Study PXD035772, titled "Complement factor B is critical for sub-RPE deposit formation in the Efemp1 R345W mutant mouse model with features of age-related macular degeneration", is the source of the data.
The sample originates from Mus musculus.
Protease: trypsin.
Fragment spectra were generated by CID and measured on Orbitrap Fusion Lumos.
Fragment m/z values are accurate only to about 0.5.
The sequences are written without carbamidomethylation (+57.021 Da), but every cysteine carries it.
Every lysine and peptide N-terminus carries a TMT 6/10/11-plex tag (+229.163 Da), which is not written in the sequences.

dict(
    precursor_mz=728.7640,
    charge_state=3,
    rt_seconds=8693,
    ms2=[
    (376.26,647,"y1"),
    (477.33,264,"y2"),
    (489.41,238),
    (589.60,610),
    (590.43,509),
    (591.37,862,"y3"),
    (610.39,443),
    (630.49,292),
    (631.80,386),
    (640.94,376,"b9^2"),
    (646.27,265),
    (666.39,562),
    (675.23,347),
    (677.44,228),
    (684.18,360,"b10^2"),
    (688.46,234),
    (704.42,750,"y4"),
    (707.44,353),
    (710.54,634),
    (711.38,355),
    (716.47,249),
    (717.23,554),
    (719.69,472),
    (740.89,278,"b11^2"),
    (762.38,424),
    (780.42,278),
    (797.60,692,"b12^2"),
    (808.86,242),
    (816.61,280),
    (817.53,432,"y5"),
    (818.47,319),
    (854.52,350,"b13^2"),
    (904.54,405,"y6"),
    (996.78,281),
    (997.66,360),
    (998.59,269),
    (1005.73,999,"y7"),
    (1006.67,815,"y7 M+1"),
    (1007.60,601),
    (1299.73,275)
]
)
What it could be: {"VQLLH(+15.99)TQNTSLINTK": "65%"}
Measured neutral mass: 2183.270 Da